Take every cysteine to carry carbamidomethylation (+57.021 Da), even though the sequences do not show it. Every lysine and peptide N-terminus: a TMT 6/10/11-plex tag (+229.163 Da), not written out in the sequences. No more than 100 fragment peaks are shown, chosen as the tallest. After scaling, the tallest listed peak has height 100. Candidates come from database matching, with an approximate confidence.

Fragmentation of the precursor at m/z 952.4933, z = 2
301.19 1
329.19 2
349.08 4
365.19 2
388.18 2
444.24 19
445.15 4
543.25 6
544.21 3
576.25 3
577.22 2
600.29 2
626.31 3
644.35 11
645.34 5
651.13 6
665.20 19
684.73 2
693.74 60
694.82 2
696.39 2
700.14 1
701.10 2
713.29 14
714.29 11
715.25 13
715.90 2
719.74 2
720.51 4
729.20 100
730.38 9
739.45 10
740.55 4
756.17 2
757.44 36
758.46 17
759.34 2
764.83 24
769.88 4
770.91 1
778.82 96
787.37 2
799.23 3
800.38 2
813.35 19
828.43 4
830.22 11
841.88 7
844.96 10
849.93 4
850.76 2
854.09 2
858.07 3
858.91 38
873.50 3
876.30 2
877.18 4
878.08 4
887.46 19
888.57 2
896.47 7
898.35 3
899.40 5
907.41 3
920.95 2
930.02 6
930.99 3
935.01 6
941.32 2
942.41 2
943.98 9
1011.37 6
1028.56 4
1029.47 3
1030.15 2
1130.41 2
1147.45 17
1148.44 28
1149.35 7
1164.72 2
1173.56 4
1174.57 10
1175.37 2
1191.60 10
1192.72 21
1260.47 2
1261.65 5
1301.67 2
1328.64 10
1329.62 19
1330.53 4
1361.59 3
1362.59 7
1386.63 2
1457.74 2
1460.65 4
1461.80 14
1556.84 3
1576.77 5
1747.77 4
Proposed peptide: VDVTLPSSYHGAVCGL, probability 99%
Modifications: only the fixed ones
Monoisotopic mass: 1902.9712 Da
Precursor mass error: +0.4 ppm
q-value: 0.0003
Measured neutral mass: 1902.972 Da
Order taken from the database: P6-S8, G15-L16
Matched peaks: b12^2 at 729.20; b13^2 at 778.82; b11^2 at 693.74; b14^2 at 858.91; b5 at 757.44; b2 at 444.24; b5 M+1 at 758.46; y11 at 1147.45; y7 at 713.29; b4 at 644.35; b5-H2O at 739.45; b9 at 1191.60; b10 at 1328.64; b9-NH3 at 1174.57; b3 at 543.25; b4 M+1 at 645.34; b8 at 1028.56; b2 M+1 at 445.15; b9-H2O at 1173.56; y14 at 1460.65; y3 at 349.08; b5-H2O M+1 at 740.55; b4-H2O at 626.31; b8 M+1 at 1029.47; y6 at 576.25; y13 at 1361.59; y8 at 876.30; b1 at 329.19; b9-NH3 M+1 at 1175.37; a1 at 301.19

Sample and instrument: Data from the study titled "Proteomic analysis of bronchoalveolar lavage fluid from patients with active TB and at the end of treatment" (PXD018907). Source species: Homo sapiens. Sample conditions: material: bronchoalveolar lavage fluid supernatant; mixed groups: active TB pretreatment and end of treatment in one TMT set; extract: albumin and IgG depleted, C18 StageTip fractionated peptides; fraction: fraction 5. The protein sample was treated with trypsin for digestion. Instrument: Orbitrap Fusion Lumos, CID. Fragments were measured at unit resolution, so match them within 0.5 m/z.